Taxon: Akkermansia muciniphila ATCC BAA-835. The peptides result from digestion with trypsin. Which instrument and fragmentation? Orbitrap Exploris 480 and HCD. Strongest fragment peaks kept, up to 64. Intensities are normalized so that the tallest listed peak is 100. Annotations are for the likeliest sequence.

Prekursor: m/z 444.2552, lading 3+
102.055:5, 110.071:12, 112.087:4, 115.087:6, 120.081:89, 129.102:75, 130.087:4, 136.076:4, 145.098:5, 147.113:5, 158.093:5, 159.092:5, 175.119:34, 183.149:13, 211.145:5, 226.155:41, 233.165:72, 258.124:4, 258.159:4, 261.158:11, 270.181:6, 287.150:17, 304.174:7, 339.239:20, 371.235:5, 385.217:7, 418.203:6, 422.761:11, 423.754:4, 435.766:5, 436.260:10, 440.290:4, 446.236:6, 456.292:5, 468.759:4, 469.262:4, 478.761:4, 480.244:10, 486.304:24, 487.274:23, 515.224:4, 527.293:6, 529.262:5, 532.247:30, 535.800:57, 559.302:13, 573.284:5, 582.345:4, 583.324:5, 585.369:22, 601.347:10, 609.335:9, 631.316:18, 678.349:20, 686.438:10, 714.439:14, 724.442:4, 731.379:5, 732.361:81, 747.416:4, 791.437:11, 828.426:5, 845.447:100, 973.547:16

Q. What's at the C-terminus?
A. R = arginine.

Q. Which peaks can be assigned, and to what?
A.
175.12	y1 +R
418.20	y3 +NE
532.25	y4 +N
631.32	y5 +V
732.36	y6 +T
845.45	y7 +I
973.55	y8 +K
487.27	y8++
535.80	y9++ +P
609.34	y10++ +F
261.16	b2 +LF
486.30	b4 +PK
158.09	y1-NH3
515.22	y4-NH3
828.43	y7-NH3
478.76	y8-NH3++
233.17	a2
226.16	int PK
339.24	int PKI
102.06	imm. E
112.09	imm. R-NH3
120.08	imm. F

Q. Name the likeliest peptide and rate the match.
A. LFPKITVNNER
Reliability: 99%
Runners-up: n/a

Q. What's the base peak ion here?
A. That peak, m/z 845.447, is y7: the last 7 residues (ITVNNER), charge 1+.

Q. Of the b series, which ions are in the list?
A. b2 and b4.